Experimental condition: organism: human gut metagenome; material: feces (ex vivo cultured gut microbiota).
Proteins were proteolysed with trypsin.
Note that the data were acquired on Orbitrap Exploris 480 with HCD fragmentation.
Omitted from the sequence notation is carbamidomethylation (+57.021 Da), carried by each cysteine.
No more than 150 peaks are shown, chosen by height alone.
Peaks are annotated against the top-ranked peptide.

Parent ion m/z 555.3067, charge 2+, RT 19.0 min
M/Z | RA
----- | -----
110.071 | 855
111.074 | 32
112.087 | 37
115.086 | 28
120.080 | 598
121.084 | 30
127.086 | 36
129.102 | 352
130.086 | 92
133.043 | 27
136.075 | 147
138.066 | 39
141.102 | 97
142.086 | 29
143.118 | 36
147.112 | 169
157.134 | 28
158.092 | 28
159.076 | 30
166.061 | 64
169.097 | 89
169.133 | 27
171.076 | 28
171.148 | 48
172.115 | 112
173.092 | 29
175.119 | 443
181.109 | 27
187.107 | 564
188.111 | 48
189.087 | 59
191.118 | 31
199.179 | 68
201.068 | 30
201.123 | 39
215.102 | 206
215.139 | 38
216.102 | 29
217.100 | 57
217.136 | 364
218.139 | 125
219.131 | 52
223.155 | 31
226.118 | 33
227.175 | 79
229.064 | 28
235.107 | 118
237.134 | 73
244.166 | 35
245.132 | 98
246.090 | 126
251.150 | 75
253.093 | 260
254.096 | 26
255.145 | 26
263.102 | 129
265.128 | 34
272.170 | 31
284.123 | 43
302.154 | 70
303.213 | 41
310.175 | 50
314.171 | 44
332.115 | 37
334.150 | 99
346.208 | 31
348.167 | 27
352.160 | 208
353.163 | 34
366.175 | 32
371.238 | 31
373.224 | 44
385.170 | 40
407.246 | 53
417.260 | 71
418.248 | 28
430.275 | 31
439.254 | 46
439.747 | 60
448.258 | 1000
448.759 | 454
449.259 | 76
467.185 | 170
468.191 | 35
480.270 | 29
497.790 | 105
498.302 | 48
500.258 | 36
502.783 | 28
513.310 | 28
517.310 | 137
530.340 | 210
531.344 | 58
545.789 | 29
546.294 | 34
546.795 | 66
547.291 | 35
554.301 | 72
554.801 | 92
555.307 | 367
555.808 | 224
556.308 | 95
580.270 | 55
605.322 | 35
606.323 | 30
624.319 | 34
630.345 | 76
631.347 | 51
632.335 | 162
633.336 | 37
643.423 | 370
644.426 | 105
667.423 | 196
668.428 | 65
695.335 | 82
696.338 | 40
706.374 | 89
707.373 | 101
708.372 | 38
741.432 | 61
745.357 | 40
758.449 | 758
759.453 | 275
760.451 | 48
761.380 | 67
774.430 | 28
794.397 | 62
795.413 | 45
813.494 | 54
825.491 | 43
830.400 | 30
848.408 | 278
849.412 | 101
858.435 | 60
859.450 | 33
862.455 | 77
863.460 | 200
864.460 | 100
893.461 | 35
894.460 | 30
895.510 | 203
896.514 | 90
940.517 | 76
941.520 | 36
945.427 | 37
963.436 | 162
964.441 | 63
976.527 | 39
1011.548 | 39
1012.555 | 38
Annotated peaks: y1 +R = 175.12 | y2 +K = 303.21 | y3 +N = 417.26 | y4 +L = 530.34 | y5 +I = 643.42 | y6 +D = 758.45 | y7 +H = 895.51 | y7^2 = 448.26 | y8^2 +V = 497.79 | b2 +DV = 215.10 | b3 +H = 352.16 | b4 +D = 467.19 | b5 +I = 580.27 | y1-17 = 158.09 | y4-17 = 513.31 | y7-18^2 = 439.25 | y7-17^2 = 439.75 | b3-18 = 334.15 | a2 = 187.11 | p-17^2 = 546.80 | p^2 = 555.31 | internal-IL-28 = 199.18 | internal-IL = 227.18 | internal-VH = 237.13 | internal-HD = 253.09 | internal-HDI = 366.18 | imm. H = 110.07 | imm. R-17 = 112.09 | imm. H iso1 = 111.07 | a2 iso1 = 188.11 | internal-HD iso1 = 254.10 | b3 iso1 = 353.16 | y7^2 iso1 = 448.76 | y7^2 iso2 = 449.26 | b4 iso1 = 468.19 | y4 iso1 = 531.34 | p-17^2 iso1 = 547.29 | p^2 iso1 = 555.81 | p^2 iso2 = 556.31 | y5 iso1 = 644.43 | y6 iso1 = 759.45 | y6 iso2 = 760.45 | y7 iso1 = 896.51
Top hit: DVHDILNKR (confidence 0.99)
Modifications: none
Precursor mass error: -0.1 ppm
Share of listed intensity explained: 52%
Cleavages seen: 8 of 8
Order taken from the database: none